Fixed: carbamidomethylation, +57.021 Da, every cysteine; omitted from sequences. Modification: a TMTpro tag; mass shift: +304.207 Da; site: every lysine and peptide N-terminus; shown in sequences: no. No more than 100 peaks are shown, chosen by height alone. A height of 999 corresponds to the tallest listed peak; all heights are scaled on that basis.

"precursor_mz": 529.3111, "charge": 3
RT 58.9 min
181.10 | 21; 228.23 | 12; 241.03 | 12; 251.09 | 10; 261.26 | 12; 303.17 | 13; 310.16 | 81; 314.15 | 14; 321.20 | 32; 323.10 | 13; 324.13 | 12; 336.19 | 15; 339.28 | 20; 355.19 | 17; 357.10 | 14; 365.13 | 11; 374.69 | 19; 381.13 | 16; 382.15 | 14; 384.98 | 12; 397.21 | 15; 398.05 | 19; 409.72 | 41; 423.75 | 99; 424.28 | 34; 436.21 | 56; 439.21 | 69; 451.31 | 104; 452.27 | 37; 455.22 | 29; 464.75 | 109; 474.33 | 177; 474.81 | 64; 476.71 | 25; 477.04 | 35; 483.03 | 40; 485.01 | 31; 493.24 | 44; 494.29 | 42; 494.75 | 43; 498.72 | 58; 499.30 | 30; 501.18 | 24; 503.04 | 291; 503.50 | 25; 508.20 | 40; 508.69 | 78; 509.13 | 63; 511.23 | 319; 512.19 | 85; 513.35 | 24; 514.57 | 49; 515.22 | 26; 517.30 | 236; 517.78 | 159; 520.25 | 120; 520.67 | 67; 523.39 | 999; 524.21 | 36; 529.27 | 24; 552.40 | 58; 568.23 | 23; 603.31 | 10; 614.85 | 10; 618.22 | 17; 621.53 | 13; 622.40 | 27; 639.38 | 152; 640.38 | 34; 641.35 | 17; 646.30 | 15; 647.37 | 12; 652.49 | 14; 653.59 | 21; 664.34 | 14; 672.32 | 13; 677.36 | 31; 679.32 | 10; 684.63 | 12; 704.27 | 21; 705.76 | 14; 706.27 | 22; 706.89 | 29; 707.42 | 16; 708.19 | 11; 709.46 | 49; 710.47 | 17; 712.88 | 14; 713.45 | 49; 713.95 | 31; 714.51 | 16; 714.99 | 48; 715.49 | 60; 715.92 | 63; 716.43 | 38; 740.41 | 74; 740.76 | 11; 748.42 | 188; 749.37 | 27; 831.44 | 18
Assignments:
451.31  y1+ +K
552.40  y2+ +T
639.38  y3+ +S
740.41  y4+ +T
709.46  b4+
423.75  b5++ +H
474.33  b6++ +T
517.78  b7++ +S
511.23  a2+
523.39  precursor-H2O+++
640.38  y3+ iso1
710.47  b4+ iso1
Possible peptides:
* FSLGHTSTK - 99%
Modified residues: only the fixed ones
Formula: C59[13C]14H118N14[15N]4O20
Monoisotopic mass: 1584.9121 Da
Mass error: -0.4 ppm
Explained intensity: 40%
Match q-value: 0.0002
Source protein: Cysteine desulfurase (KY5_5643, A0A291QG43)
Residues: 358-366
Species: Streptomyces formicae
Order not shown by the fragments: F1-G4

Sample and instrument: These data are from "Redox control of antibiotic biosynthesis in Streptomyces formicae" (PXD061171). Material from Streptomyces formicae was analysed. Conditions of this sample: material: whole-cell biomass; medium: SFM agar; time: 5 days growth. Protease used: trypsin. How were the spectra acquired? On Orbitrap Eclipse, using CID. Low-resolution MS/MS; allow 0.5 m/z on fragment masses.